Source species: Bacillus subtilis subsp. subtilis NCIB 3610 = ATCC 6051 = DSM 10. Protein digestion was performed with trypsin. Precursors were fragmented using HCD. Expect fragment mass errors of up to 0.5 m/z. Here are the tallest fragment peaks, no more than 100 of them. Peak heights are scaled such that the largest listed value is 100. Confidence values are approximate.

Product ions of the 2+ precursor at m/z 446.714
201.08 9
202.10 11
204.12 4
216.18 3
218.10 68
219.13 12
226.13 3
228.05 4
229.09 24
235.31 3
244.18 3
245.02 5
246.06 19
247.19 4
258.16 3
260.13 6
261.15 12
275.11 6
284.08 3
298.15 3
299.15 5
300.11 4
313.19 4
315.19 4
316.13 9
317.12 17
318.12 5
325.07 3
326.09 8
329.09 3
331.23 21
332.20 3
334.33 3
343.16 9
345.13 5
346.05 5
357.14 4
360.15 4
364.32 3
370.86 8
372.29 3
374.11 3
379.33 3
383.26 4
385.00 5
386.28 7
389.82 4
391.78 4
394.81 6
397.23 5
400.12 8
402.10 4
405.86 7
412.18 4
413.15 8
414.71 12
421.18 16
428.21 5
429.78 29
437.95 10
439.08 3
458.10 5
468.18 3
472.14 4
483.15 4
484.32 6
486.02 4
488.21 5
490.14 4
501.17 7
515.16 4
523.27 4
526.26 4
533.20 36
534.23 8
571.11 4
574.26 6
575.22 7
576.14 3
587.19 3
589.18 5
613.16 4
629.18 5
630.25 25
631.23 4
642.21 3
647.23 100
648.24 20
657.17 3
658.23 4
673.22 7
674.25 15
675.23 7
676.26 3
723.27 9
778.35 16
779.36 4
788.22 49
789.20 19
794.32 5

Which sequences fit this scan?
* NMNSDLAK [very strong]

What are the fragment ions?
y6	647.23
y2 or a2	218.10
y5	533.20
y6-NH3	630.25
b2-NH3	229.09
y3	331.23
y6 isotope	648.24
b2	246.06
y7	778.35
precursor-H2O(2+)	437.95
b3-NH3	343.16
y2-NH3	201.08
y5 isotope	534.23
y4-H2O	428.21
y6-NH3 isotope	631.23
b6-NH3	658.23
y3-H2O	313.19
y7 isotope	779.36
b3	360.15
b2-H2O	228.05

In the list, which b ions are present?
b2 and b3.

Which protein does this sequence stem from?
Phage shock protein A homolog (ydjF, P54617), residues 35 to 42.

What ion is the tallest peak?
What appears at m/z 647.23 is y6, namely the last 6 residues (NSDLAK), charge 1+.